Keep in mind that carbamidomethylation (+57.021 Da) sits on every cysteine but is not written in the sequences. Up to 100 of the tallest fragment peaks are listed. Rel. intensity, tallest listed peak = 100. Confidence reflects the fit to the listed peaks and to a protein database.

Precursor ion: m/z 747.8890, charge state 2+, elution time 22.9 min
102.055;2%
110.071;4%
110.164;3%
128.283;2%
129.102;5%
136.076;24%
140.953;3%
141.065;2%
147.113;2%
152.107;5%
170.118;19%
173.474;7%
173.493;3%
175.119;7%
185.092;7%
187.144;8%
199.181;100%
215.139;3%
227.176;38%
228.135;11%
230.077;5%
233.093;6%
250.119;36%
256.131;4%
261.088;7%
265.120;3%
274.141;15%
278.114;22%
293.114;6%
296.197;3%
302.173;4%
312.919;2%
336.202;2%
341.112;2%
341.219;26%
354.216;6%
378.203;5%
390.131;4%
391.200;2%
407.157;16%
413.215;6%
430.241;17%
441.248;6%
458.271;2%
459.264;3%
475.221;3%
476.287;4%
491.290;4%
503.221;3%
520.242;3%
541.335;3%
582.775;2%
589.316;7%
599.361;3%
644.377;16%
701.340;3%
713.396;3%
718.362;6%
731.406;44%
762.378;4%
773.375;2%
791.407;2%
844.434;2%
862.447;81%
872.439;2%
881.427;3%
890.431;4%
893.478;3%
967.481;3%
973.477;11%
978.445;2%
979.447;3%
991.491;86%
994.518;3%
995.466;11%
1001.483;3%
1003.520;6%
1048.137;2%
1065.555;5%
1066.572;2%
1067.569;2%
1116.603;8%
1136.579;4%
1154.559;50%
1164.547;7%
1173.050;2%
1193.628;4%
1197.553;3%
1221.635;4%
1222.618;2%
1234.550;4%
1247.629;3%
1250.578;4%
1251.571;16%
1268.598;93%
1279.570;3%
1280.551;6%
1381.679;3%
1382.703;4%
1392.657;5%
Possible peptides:
1) LINYEMSK(+86.04)RPSA (prob. 90%)
Molecular formula: C65H107N17O21S
Mass error: +5.8 ppm
Intensity explained: 73%
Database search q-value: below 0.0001
Protein match: Mitochondrial pyruvate carrier 1 (Mpc1, P63030)
Location: 98-109
Precursor neutral mass: 1493.763 Da
Residues the ladder does not order: P10-A12
Interpreted peaks: 199.181: a2, 1268.598: y10, 991.491: y8, 862.447: y7, 1154.559: y9, 731.406: y6, 227.176: b2, 250.119: internal NY-CO, 341.219: b3, 136.076: imm(Y), 278.114: internal NY, 430.241: y4, 407.157: internal NYE, 644.377: y5, 1251.571: y10-NH3, 274.141: y3, 973.477: y8-H2O, 228.135: internal IN, 185.092: internal PS, 589.316: internal MSK(+86.04)R, 413.215: y4-NH3, 293.114: internal YE, 302.173: internal SK(+86.04), 256.131: y3-H2O, 1250.578: y10-H2O, 1221.635: b9, 713.396: y6-H2O, 1381.679: y11, 265.120: internal YE-CO, 520.242: internal INYE, 458.271: internal SK(+86.04)R, 844.434: y7-H2O, 102.055: imm(E), 391.200: internal INY

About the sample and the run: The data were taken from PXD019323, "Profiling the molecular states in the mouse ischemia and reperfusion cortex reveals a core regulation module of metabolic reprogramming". This sample is of Mus musculus origin. The peptides result from digestion with trypsin. The instrument was Q Exactive Plus, and the fragmentation method was HCD.